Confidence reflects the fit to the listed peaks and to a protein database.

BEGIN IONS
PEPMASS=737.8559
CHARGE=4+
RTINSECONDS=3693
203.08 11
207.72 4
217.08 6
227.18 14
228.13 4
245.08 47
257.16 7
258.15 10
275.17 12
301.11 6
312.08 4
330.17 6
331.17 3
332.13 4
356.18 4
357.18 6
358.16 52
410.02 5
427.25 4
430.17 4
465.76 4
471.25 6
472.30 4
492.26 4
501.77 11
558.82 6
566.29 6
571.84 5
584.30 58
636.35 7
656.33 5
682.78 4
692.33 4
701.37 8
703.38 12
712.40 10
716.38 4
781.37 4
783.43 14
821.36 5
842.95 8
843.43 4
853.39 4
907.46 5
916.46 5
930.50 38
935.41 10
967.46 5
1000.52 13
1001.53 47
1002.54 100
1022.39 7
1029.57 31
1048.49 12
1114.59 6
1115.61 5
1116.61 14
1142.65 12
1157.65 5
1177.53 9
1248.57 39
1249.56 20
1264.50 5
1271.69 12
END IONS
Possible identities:
- AMEEM(+15.99)NGKDLEGENIEIVFAKPPDQK (very strong, 98%)
Mods: oxidation on M5
Formula: C126H202N32O45S2
Mass error: +0.1 ppm
Backbone bonds with an ion: 13 of 25
Protein: Heterogeneous nuclear ribonucleoprotein Q (Syncrip, Q7TMK9)
Position in protein: 387-412
Protein's organism: Mus musculus
Precursor neutral mass: 2947.394 Da
Residues whose order the peaks leave open: A1-M2, E4-D9, G12-I15, P22-D24, Q25-K26
Peak identities: 203.08 = b2, 257.16 = y2-18, 258.15 = y2-17, 275.17 = y2, 301.11 = GEN internal, 332.13 = b3, 358.16 = DLE internal, 465.76 = y8(2+), 566.29 = y5-18, 571.84 = y10(2+), 584.30 = y5, 636.35 = y11(2+), 712.40 = y6, 783.43 = y7, 842.95 = y15(2+), 907.46 = y16(2+), 930.50 = y8, 1022.39 = b9, 1029.57 = y9, 1142.65 = y10, 1264.50 = b11, 1271.69 = y11

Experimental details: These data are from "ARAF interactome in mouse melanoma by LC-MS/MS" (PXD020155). This one is from Mus musculus. The sample: strain: NRAS-mutated mouse melanoma cells; material: cultured melanoma cells; medium: HAM F-12 with 10% fetal bovine serum; extract: anti-ARAF immunoprecipitation, on-bead tryptic digest. The protease used was trypsin. Acquisition: HCD on Q Exactive HF-X.